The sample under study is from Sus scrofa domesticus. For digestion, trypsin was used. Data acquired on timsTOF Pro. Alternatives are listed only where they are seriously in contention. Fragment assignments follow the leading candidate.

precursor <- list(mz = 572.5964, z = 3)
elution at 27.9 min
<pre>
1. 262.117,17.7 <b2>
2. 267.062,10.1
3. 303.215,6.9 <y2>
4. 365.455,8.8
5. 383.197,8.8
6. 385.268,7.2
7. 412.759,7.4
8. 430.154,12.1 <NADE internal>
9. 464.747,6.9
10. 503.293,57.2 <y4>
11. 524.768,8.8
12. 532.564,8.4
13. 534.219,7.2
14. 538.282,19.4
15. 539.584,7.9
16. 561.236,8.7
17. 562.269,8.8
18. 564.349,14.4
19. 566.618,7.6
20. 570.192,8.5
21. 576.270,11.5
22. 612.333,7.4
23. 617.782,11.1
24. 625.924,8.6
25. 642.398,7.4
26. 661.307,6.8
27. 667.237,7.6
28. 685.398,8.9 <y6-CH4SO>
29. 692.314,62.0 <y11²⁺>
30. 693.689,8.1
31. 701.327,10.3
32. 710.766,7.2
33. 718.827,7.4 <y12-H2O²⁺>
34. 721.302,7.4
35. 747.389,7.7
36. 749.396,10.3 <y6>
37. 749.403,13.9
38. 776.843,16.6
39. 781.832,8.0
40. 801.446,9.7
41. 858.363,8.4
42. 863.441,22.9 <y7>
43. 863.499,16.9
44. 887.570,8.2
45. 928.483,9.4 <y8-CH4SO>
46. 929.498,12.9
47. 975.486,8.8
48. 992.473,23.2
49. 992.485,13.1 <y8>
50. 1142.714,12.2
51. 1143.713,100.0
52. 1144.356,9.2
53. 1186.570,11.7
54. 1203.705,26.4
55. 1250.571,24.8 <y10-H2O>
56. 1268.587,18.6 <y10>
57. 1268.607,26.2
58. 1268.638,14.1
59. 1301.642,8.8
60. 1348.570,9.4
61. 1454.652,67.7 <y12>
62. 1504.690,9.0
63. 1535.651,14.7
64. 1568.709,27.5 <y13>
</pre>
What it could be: {"FNADEFENM(ox)VAEKR": "99%"}
Modifications: oxidation on M9 | Molecular formula: C73H110N20O26S | Calculated mass: 1714.7621 Da | Precursor error: +3.1 ppm | Matched intensity: 37% | Backbone bonds with an ion: 9 of 13 | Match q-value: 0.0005 | Precursor neutral mass: 1714.767 Da | Order not shown by the fragments: E5-F6, M9-V10, A11-E12, K13-R14